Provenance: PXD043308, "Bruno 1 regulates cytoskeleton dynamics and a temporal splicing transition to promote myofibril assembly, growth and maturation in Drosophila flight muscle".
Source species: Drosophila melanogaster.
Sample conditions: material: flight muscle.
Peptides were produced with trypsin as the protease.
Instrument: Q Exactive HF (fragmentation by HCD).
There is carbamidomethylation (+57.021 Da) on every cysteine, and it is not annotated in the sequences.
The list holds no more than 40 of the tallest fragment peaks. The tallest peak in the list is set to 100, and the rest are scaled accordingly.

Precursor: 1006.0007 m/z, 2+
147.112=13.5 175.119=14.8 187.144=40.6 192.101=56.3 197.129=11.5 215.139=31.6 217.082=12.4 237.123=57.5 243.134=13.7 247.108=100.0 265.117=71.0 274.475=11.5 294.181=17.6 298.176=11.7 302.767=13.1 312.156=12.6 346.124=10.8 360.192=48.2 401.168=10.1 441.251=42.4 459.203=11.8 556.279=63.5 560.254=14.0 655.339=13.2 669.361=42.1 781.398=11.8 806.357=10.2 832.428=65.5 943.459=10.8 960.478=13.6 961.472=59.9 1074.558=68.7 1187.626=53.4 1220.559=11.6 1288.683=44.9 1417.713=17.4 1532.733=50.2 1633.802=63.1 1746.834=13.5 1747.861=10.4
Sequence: YTLTDETLLEYLDFFK
Est. probability: 99%
Alternative assignments: nothing close
Modifications: none
Chemical formula: C96H139N17O30
Explained intensity: 82%
Backbone bonds with an ion: 14 of 15
From protein: IP11040p (Dmel\CG18547, Q9VGF3)
Location: 204-219
Protein's organism: Drosophila melanogaster
Precursor neutral mass: 2009.987 Da
Annotation: 147.112 (y1), 187.144 (int. TL-CO), 197.129 (int. TL-H2O), 215.139 (int. TL), 217.082 (int. TD), 237.123 (a2), 243.134 (int. LE), 247.108 (b2-H2O), 265.117 (b2), 294.181 (y2), 346.124 (int. TDE), 360.192 (b3-H2O), 441.251 (y3), 556.279 (y4), 669.361 (y5), 806.357 (b7-H2O), 832.428 (y6), 943.459 (y7-H2O), 961.472 (y7), 1074.558 (y8), 1187.626 (y9), 1288.683 (y10), 1417.713 (y11), 1532.733 (y12), 1633.802 (y13)